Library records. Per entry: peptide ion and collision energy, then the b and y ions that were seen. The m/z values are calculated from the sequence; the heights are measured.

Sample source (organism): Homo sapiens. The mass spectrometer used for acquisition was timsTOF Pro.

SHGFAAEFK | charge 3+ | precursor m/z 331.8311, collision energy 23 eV
282.120[53.17] = b3
294.181[100.00] = y2
429.188[67.48] = b4
494.261[45.24] = y4
500.225[29.37] = b5
571.262[63.48] = b6

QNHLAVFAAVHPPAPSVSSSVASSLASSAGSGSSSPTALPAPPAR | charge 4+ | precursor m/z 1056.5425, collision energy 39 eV
304.679[74.12] = y6^2
343.209[23.54] = y3
380.168[28.83] = b3
440.262[57.08] = y4
493.252[52.93] = b4
495.790[33.52] = y10^2
511.299[43.53] = y5
564.289[12.94] = b5
594.817[50.00] = b11^2
608.352[100.00] = y6
626.338[50.59] = y13^2
663.357[39.40] = b6
698.365[48.24] = y15^2
721.436[30.59] = y7
726.876[69.43] = y16^2
727.389[55.86] = b14^2
819.431[54.10] = b16^2
881.463[44.12] = b8
955.997[27.64] = b19^2
990.573[34.72] = y10
1049.047[6.47] = b21^2
1051.568[32.93] = b10
1077.605[16.47] = y11
1084.566[35.30] = b22^2
1164.637[27.64] = y12
1228.140[20.00] = b25^2
1251.669[5.29] = y13
1308.691[35.30] = y14
1395.723[25.29] = y15
1452.744[25.29] = y16

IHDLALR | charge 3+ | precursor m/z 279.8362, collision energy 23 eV
251.150[32.74] = b2
288.203[100.00] = y2
359.240[37.57] = y3
366.177[53.32] = b3
472.324[49.10] = y4
587.351[38.18] = y5

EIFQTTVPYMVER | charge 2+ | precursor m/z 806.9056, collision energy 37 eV
243.134[55.71] = b2
304.162[21.50] = y2
390.202[14.92] = b3
403.230[14.92] = y3
518.261[23.90] = b4
534.270[13.82] = y4
619.309[30.93] = b5
697.334[10.75] = y5
720.356[8.77] = b6
794.387[100.00] = y6
819.425[6.80] = b7
893.455[8.11] = y7
994.503[20.84] = y8
1079.541[2.19] = b9
1095.550[26.10] = y9
1223.609[22.36] = y10
1309.650[8.77] = b11
1370.677[12.72] = y11

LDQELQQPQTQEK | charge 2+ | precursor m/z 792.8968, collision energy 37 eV
229.118[54.64] = b2
357.177[43.07] = b3
404.214[30.00] = y3
486.219[73.10] = b4
505.262[80.76] = y4
599.304[69.24] = b5
633.320[47.68] = y5
727.362[41.53] = b6
730.373[100.00] = y6
855.421[19.23] = b7
858.432[59.23] = y7
986.490[30.00] = y8
1080.532[36.91] = b9
1099.574[47.68] = y9
1228.617[47.68] = y10
1471.702[18.46] = y12

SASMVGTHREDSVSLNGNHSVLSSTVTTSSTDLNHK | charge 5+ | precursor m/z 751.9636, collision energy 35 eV
464.227[81.15] = b9^2
501.746[77.88] = y9^2
511.299[54.93] = y4
552.270[100.00] = y10^2
586.262[67.24] = b11^2
626.326[36.06] = y5
727.373[39.36] = y6
779.370[54.93] = b15^2
814.405[50.83] = y7
888.952[62.30] = y17^2
901.437[60.64] = y8
1002.485[22.95] = y9
1103.533[45.09] = y10
1171.516[41.80] = b11

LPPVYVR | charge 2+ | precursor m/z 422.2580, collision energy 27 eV
274.187[11.89] = y2
308.197[26.12] = b3
437.251[16.56] = y3
536.319[16.56] = y4
633.372[100.00] = y5
730.425[12.74] = y6